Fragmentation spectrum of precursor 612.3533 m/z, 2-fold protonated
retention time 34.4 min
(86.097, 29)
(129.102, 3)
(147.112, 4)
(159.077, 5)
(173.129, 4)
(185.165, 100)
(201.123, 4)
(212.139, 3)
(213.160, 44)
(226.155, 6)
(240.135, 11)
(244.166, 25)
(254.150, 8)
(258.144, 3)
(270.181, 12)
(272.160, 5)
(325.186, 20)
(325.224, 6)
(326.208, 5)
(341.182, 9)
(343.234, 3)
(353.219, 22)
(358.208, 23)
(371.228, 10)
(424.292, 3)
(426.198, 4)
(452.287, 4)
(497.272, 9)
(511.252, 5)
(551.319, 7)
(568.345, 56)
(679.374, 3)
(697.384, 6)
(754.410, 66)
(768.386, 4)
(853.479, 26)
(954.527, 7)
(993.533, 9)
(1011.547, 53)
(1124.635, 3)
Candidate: VLGTVGEPINPK
Est. probability: 99%
Alternative assignments: none in contention
Formula: C55H94N14O17; Calculated mass: 1222.6921 Da; Precursor mass error: -0.1 ppm; Backbone bonds with an ion: 10 of 11; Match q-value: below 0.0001; Protein: Acetate--CoA ligase (acs, Q0RDF8); Residues: 424-435; Species: Frankia alni; Observed mass: 1222.692 Da; Order not fixed by the main ion series: P8-I9
Peak identities: 185.165 a2, 754.410 y7, 568.345 y5, 1011.547 y10, 213.160 b2, 86.097 imm. L/I, 853.479 y8, 244.166 y2, 358.208 y3, 353.219 b4-H2O, 325.186 int. PIN, 270.181 b3, 240.135 int. GTV-H2O, 371.228 b4, 341.182 y3-NH3, 497.272 y10-H2O++, 993.533 y10-H2O, 254.150 int. LGT-H2O, 954.527 y9, 551.319 y5-NH3, 697.384 y6, 226.155 y2-H2O, 159.077 int. GT, 272.160 int. LGT, 173.129 int. TV-CO, 452.287 b5-H2O, 201.123 int. TV, 147.112 y1, 129.102 y1-H2O, 343.234 a4, 1124.635 y11, 679.374 y6-H2O, 258.144 int. GTV

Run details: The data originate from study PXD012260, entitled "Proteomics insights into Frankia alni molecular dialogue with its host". Material from Frankia alni ACN14a was analysed. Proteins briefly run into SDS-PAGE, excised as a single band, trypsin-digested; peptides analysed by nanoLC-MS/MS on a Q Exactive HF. Recorded for this sample: strain: ACN14a. The proteins underwent trypsin digestion.